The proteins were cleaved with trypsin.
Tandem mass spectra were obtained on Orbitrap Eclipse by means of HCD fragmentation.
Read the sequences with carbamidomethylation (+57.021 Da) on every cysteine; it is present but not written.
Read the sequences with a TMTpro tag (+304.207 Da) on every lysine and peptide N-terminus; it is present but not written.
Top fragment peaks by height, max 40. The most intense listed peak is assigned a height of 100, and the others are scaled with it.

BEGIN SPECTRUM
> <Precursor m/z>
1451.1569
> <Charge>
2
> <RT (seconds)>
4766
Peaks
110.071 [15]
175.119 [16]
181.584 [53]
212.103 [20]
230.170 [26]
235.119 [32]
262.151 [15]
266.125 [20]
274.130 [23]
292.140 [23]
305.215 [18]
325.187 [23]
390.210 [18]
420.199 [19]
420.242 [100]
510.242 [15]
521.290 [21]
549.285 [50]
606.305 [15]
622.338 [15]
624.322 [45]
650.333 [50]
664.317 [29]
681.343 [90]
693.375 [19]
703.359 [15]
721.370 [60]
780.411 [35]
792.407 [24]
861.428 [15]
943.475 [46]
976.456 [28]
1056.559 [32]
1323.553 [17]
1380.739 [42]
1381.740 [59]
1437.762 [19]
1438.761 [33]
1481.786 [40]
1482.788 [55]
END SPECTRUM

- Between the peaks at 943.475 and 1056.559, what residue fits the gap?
  The gap is 113.084, which matches leucine or isoleucine (L/I), residue mass 113.084.

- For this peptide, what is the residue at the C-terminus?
  R (arginine).

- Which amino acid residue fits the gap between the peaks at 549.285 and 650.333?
  Measured gap 101.048 versus residue mass 101.048: a match to threonine (T).

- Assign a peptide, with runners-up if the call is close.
  DETAAS(+79.97)DCADTPNILYVGPHQSR
Match probability: 98%

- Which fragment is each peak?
  175.119,y1
262.151,y2
390.210,y3
624.322,y5
681.343,y6
780.411,y7
943.475,y8
1056.559,y9
1380.739,y12
1481.786,y13
420.242,b1
549.285,b2
650.333,b3
721.370,b4
792.407,b5
510.242,y4-NH3
606.305,y5-H2O
664.317,y6-NH3
703.359,b4-H2O
861.428,b6-H3PO4
976.456,b7-H3PO4
521.290,a2
622.338,a3
693.375,a4
212.103,internal PN
235.119,internal PH
266.125,internal HQ
292.140,internal GPH
325.187,internal PNI
420.199,internal GPHQ
110.071,imm. H
305.215,whole tag
1381.740,y12 M+1
1482.788,y13 M+1

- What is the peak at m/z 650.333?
  m/z 650.333 represents b3, namely the first 3 residues (DET), charge 1+.

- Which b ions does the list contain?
  b1, b2, b3, b4 and b5.